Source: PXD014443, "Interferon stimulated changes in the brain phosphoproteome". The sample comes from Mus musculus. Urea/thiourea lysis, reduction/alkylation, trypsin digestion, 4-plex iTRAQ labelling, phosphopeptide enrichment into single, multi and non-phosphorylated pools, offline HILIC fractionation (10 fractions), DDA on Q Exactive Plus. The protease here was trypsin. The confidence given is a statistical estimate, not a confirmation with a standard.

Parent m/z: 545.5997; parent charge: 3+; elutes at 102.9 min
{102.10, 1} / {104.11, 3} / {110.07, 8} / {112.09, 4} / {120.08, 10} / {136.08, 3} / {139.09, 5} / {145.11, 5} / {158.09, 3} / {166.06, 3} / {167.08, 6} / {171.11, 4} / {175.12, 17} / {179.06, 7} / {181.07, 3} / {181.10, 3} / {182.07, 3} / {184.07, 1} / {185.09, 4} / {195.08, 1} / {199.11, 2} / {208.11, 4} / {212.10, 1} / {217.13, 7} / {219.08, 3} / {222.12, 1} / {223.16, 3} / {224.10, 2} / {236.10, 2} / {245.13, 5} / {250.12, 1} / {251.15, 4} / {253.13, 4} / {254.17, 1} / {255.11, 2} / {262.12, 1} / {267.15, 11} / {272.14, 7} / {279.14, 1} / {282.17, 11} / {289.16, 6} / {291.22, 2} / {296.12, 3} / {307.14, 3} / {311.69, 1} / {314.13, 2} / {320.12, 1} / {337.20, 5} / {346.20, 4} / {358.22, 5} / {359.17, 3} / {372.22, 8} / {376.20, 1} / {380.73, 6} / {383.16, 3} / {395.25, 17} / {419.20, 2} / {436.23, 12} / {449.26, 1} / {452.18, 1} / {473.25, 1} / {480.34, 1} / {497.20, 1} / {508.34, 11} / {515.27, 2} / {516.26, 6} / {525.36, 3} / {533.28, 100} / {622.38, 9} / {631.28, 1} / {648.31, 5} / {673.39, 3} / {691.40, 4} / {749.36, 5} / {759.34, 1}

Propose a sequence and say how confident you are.
(+144.10)-HLLNS(+79.97)PTDPFNR
Assignment confidence: high

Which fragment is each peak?
immonium H (110.07); immonium R-NH3 (112.09); immonium F (120.08); whole tag (145.11); y1-NH3+ (158.09); int(PT-CO) (171.11); y1+ (175.12); int(PT-H2O) (181.10); int(PT) (199.11); int(PF-CO) (217.13); int(PF) (245.13); a1+ (254.17); int(FN) (262.12); y4++ (267.15); y2-NH3+ (272.14); b1+ (282.17); y2+ (289.16); int(PTD-H2O) (296.12); b4++ (311.69); int(PTD) (314.13); b5-H3PO4++ (346.20); int(PFN) (359.17); b2+ (395.25); y3-NH3+ (419.20); y3+ (436.23); a3+ (480.34); b3+ (508.34); y4-H2O+ (515.27); y4-NH3+ (516.26); y4+ (533.28); b4+ (622.38); y5-NH3+ (631.28); y5+ (648.31); b5-H3PO4+ (691.40); y6+ (749.36)

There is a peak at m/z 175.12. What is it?
The annotation at m/z 175.12 is y1+, which stands for the last residue (R), charge 1+.